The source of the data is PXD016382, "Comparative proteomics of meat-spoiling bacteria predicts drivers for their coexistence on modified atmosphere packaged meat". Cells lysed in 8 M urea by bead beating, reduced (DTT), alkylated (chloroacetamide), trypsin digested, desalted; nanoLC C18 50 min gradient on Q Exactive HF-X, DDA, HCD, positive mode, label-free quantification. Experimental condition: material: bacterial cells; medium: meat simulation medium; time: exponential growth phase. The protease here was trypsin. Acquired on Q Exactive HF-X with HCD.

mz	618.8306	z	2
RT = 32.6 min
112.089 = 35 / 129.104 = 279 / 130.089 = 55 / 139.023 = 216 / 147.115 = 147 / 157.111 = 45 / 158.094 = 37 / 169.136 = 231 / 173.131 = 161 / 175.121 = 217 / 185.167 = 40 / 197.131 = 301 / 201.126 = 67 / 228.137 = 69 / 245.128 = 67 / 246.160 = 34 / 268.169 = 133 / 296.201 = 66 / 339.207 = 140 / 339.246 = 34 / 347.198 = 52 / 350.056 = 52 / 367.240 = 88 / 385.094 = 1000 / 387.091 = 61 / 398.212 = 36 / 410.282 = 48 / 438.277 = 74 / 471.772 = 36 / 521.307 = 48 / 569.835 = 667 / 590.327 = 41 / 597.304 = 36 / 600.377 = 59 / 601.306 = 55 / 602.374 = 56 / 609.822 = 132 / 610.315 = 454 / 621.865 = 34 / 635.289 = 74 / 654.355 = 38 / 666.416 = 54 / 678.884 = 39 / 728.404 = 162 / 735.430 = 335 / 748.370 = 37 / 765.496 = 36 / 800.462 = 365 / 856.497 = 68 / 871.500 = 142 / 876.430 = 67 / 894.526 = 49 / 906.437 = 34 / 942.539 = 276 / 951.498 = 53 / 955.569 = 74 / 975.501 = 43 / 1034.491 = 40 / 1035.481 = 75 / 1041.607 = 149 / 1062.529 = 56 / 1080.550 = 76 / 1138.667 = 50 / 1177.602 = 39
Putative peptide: REGYELQVSR - fairly high
Mods: none | Calculated mass: 1235.6258 Da | Precursor error: +16.8 ppm | Share of listed intensity explained: 19% | Cleavages seen: 7 of 9 | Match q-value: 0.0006 | Observed mass: 1235.647 Da
Fragment annotation: 610.315 precursor-NH3++, 175.121 y1+, 609.822 precursor-H2O++, 1080.550 y9+, 635.289 b5+, 876.430 b7+, 245.128 y2-NH3+, 602.374 y5+, 1062.529 b9+, 951.498 y8+, 157.111 y1-H2O+, 975.501 b8+, 748.370 b6+, 158.094 y1-NH3+, 112.089 imm R-NH3